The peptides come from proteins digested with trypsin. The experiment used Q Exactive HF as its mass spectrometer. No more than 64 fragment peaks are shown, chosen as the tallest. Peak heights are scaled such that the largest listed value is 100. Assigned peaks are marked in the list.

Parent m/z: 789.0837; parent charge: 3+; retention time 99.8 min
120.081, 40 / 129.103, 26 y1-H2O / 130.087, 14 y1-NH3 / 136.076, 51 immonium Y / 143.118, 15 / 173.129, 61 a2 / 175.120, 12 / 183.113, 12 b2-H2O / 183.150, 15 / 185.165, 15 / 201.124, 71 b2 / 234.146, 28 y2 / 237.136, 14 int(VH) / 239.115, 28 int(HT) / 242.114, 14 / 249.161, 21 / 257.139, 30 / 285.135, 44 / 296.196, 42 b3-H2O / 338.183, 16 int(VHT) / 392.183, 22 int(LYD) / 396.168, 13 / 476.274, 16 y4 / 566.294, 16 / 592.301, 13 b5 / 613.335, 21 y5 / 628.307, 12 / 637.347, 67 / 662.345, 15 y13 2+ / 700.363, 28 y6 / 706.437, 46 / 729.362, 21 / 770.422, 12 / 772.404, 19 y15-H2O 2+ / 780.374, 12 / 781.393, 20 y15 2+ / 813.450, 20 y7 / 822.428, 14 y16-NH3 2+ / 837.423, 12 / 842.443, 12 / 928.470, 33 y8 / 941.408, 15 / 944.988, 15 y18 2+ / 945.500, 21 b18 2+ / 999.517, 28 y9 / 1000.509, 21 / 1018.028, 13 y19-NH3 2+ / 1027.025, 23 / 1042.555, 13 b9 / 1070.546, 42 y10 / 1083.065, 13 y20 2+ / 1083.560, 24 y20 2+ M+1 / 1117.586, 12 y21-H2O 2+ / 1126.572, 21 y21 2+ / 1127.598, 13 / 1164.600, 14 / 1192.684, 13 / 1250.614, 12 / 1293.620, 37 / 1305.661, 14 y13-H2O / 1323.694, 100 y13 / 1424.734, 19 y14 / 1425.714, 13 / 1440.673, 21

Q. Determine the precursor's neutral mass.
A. Using (m/z − 1.00728) × 3, the mass is 2364.229 Da.

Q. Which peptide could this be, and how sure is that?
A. LSLYDIVHTPGVAADLSHIESK (99%)